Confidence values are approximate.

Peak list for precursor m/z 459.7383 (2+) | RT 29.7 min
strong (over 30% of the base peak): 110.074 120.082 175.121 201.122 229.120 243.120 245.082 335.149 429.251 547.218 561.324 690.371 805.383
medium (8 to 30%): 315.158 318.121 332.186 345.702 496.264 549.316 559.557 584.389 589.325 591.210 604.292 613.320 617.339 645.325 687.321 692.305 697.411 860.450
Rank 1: LDEILC[Carbamidomethyl]R [0.98]
Modified residues: carbamidomethylation on C6
Calculated mass: 917.4641 Da
Precursor error: -2.2 ppm
Share of listed intensity explained: 38%
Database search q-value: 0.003
Protein's organism: Mus musculus
Precursor neutral mass: 917.462 Da
Assignments: 175.121 y1; 335.149 y2; 561.324 y4; 690.371 y5; 805.383 y6; 229.120 b2; 318.121 y2-NH3; 201.122 a2

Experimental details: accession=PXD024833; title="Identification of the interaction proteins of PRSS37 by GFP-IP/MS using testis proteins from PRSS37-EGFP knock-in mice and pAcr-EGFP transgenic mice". Sample source (organism): Mus musculus. The sample: material: testis; genotype: PRSS37-EGFP knock-in heterozygous; extract: anti-GFP immunoprecipitation. Enzyme: trypsin. Acquisition instrument: TripleTOF 5600.